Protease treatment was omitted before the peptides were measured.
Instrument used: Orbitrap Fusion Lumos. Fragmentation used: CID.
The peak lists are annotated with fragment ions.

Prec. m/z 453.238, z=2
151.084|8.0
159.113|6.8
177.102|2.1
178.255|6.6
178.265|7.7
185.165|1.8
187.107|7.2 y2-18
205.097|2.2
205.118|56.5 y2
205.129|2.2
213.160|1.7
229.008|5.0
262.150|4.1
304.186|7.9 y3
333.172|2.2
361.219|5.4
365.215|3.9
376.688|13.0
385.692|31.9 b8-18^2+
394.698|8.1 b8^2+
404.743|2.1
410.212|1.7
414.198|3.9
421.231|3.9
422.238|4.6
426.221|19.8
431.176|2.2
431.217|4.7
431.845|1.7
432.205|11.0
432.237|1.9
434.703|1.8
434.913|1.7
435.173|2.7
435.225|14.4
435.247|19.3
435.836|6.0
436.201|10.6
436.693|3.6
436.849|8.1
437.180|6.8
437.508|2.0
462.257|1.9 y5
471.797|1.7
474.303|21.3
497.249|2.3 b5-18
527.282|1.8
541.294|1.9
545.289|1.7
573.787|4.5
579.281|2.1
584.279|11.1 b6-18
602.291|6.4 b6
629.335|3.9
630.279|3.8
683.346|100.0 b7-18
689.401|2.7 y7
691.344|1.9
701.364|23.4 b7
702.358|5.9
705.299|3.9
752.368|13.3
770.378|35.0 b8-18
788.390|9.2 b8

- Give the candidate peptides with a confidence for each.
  {"ESARASVSV": "99%"}

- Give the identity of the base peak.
  The signal at m/z 683.346 corresponds to b7-18, namely the first 7 residues (ESARASV), charge 1+ after loss of water.